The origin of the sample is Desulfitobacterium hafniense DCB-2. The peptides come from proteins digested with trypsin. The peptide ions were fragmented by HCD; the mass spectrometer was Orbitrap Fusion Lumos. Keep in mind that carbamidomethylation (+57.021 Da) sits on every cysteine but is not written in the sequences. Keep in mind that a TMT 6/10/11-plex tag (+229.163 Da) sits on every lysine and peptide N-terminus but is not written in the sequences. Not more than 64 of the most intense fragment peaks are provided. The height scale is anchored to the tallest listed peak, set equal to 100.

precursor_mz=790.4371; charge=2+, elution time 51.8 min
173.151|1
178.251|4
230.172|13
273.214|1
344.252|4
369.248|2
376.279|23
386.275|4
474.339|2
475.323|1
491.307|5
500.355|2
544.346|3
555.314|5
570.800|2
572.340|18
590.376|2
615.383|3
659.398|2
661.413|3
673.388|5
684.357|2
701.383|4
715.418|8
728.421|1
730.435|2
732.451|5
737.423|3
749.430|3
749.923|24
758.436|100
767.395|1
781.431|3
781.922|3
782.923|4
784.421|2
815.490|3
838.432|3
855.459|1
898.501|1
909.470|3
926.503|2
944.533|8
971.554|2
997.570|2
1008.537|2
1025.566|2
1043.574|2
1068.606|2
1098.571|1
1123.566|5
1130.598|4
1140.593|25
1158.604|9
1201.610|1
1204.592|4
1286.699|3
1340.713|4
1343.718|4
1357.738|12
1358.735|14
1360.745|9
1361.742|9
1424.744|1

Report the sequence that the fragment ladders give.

Precursor at m/z 790.4371 and 2+, hence neutral mass 1578.860 Da.

y series | from C-terminus | start H2O + H+ (19.018):
y1 376.279: +357.261 = K(+229.16)
y2 491.307: +115.028 = D
y3 590.376: +99.069 = V
y4 661.413: +71.037 = A
y5 732.451: +71.038 = A
y7 1008.537: +276.086 = maybe E + M(+15.99); order not shown
y8 1123.566: +115.029 = D
Step from the final y ion to the whole peptide (MH+): 456.30 = maybe A + R, or L/I + N, or Q + V, after taking off the terminal +229.16; order not shown

Reading from the N-terminal end, the b series starts at a proton (1.007):
b1 386.275: +385.268 = R with the terminal +229.16
b ion 572.340: +186.065 = maybe W, or A + D, or E + G; order not shown
b ion 701.383: +129.043 = E
b ion 1204.592: +503.209 = a gap of unknown composition
Mass difference, last b ion to MH+ minus H2O: 357.26 = K(+229.16)

The complement of y 1123.566 lies 71.03 from b 386.275: A
The complement of y 732.451 lies 147.04 from b 701.383: M(+15.99)

Result: RADEM[Oxidation]AAVDK, 1578.844 Da (calculated).

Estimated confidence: secure
Assigned peaks: y(1) at 376.279, y(2) at 491.307, y(3) at 590.376, y(4) at 661.413, y(5) at 732.451, y(7) at 1008.537, y(8) at 1123.566, b(1) at 386.275, b(3) at 572.340, b(4) at 701.383, b(9) at 1204.592, y(5)-NH3 at 715.418, y(6)-CH4SO at 815.490, y(7)-CH4SO at 944.533, y(9)-CH4SO at 1130.598, b(3)-NH3 at 555.314, b(4)-NH3 at 684.357, b(5)-CH4SO at 784.421, b(6)-CH4SO at 855.459, b(7)-CH4SO at 926.503, b(8)-CH4SO at 1025.566, b(9)-CH4SO at 1140.593, a(3) at 544.346, a(4) at 673.388, precursor-CH4SO++ at 758.436, precursor-H2O++ at 781.431, precursor-NH3++ at 781.922, tag ion at 230.172